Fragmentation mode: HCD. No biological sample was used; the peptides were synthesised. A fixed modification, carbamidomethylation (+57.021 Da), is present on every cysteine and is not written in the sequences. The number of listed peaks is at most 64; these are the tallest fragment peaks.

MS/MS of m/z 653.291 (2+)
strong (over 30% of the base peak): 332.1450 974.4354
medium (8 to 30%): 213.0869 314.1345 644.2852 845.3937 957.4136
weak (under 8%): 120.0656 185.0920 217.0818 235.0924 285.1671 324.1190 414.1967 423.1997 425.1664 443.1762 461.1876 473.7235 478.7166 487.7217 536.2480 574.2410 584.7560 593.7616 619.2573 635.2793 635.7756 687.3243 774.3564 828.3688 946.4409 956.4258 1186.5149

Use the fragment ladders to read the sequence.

The neutral mass calculated from the precursor m/z 653.291 and charge 2+ is 1304.567 Da.

y series, read from the C-terminus, starting from water plus a proton (19.018):
y1 120.0656: +101.0478 = T
y2 235.0924: +115.0268 = D
y3 332.1450: +97.0526 = P
y4 461.1876: +129.0426 = E
y6 619.2573: +158.0697 = a gap that may be A + S, or G + T (this step gives no order)
Step from the final y ion to the whole peptide (MH+): 686.32 = a gap that this step does not resolve

b series, read from the N-terminus, starting from a proton (1.007):
b2 285.1671: +284.1598 = a gap that may be Q + R (this step gives no order)
b4 574.2410: +289.0739 = a gap that may be C(+57.02) + E (this step gives no order)
b5 687.3243: +113.0833 = L/I
b6 774.3564: +87.0321 = S
b7 845.3937: +71.0373 = A
b8 974.4354: +129.0417 = E
b10 1186.5149: +212.0795 = a gap that may be D + P (this step gives no order)
Remainder from the last b ion to MH+ minus water: 101.05 = T

The steps fix [gap 284.1598][gap 289.0739]LSAEPDT, where a mass stands for residues that they leave open. I and L are not distinguished.

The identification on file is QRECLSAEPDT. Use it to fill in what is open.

284.1598: QR, 284.160 by calculation
289.0739: EC(cam), 289.073 by calculation
Its calculated mass is 1304.567 Da, and the precursor gives 1304.567.

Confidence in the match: confident
Ions assigned:
m/z 120.0656: y1
m/z 185.0920: internal PD-CO
m/z 213.0869: internal PD
m/z 217.0818: y2-H2O
m/z 235.0924: y2
m/z 285.1671: b2
m/z 314.1345: y3-H2O
m/z 332.1450: y3
m/z 414.1967: b7-H2O 2+
m/z 423.1997: b7 2+
m/z 443.1762: y4-H2O
m/z 461.1876: y4
m/z 478.7166: b8-H2O 2+
m/z 487.7217: b8 2+
m/z 536.2480: b9 2+
m/z 574.2410: b4
m/z 584.7560: b10-H2O 2+
m/z 593.7616: b10 2+
m/z 619.2573: y6
m/z 644.2852: precursor-H2O 2+
m/z 687.3243: b5
m/z 774.3564: b6
m/z 828.3688: b7-NH3
m/z 845.3937: b7
m/z 946.4409: a8
m/z 956.4258: b8-H2O
m/z 957.4136: b8-NH3
m/z 974.4354: b8
m/z 1186.5149: b10